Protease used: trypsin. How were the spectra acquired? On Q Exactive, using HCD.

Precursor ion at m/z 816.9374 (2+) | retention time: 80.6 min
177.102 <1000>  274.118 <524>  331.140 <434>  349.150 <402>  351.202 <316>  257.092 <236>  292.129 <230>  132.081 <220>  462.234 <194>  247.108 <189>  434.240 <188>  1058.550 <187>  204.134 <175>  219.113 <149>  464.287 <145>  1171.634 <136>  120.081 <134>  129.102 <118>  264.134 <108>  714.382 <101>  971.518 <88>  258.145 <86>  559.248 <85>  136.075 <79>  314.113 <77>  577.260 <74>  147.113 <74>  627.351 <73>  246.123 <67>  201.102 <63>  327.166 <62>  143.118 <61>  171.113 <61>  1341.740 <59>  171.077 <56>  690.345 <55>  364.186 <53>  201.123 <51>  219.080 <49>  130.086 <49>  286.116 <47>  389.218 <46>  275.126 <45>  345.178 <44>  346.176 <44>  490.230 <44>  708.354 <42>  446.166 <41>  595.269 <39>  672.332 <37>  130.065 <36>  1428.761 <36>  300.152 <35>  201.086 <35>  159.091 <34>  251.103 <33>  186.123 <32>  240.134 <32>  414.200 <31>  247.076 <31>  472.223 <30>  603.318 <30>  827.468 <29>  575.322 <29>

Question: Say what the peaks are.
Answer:
| m/z | ion |
|---|---|
| 147.113 | y1 |
| 204.134 | y2 |
| 351.202 | y3 |
| 464.287 | y4 |
| 627.351 | y5 |
| 714.382 | y6 |
| 827.468 | y7 |
| 971.518 | y9 |
| 1058.550 | y10 |
| 1171.634 | y11 |
| 1341.740 | y13 |
| 1428.761 | y14 |
| 292.129 | b2 |
| 349.150 | b3 |
| 462.234 | b4 |
| 575.322 | b5 |
| 129.102 | y1-18 |
| 130.086 | y1-17 |
| 186.123 | y2-18 |
| 274.118 | b2-18 |
| 331.140 | b3-18 |
| 177.102 | a1 |
| 264.134 | a2 |
| 434.240 | a4 |
| 143.118 | internal GI-28 |
| 171.113 | internal GI |
| 201.123 | internal LS |
| 240.134 | internal SGI-18 |
| 251.103 | internal SY |
| 258.145 | internal SGI |
| 345.178 | internal LSGS |
| 346.176 | internal LSY-18 |
| 364.186 | internal LSY |
| 120.081 | imm. F |
| 136.075 | imm. Y |

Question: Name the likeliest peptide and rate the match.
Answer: (cam)-FSGILSGSLSYIFGK (0.90)

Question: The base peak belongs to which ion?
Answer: At m/z 177.102: a1, corresponding to the first residue (F), charge 1+, minus CO.

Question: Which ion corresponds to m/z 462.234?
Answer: That peak, m/z 462.234, is b4: the first 4 residues (FSGI), charge 1+.

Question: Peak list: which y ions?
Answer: y1, y2, y3, y4, y5, y6, y7, y9, y10, y11, y13 and y14.